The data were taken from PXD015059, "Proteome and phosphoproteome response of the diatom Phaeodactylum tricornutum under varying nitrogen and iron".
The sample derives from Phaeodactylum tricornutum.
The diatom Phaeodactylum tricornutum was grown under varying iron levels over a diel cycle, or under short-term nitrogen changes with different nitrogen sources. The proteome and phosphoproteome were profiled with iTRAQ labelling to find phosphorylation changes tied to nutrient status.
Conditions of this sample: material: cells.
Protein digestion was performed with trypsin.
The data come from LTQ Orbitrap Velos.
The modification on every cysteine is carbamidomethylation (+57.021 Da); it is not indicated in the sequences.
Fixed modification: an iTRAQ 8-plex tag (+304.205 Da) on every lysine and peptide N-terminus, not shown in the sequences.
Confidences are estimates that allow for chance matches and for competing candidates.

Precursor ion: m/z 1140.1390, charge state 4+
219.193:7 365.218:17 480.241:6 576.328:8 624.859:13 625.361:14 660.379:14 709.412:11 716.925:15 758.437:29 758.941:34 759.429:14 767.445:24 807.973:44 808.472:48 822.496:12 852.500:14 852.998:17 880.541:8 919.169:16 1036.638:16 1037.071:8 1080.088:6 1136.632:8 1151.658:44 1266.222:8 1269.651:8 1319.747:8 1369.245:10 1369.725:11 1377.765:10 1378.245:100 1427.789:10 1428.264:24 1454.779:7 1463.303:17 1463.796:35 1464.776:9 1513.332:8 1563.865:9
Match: SFAVLTLDPALTVAVPEGTVISGKNEDGSTVSGTALK (90%)
Elemental formula: C181[13C]21H338N49[15N]3O65
Theoretical neutral mass: 4556.5357 Da
Error: -1.9 ppm
Intensity explained: 44%
Cleavages seen: 11 of 36
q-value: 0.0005
Protein match: Uncharacterized protein (PTTT1_LOCUS39312, A0A8J9TIT4)
Neutral mass: 4556.527 Da
Order not fixed by the main ion series: S1-V4, T6-L7, P9-A10, L11-V13, P16-V20, S22-V31, S32-K37
Peak assignments:
| m/z | ion |
|---|---|
| 709.412 | b4 |
| 822.496 | b5 |
| 880.541 | y6 |
| 919.169 | y22^3 |
| 1036.638 | b7 |
| 1080.088 | y16^2 |
| 1136.632 | y17^2 |
| 1151.658 | b8 |
| 1319.747 | b10 |
| 1369.245 | y22-H2O^2 |
| 1369.725 | y22-NH3^2 |
| 1378.245 | y22^2 |
| 1427.789 | y23^2 |
| 1454.779 | y24-NH3^2 |
| 1463.303 | y24^2 |
| 1463.796 | y24^2+i |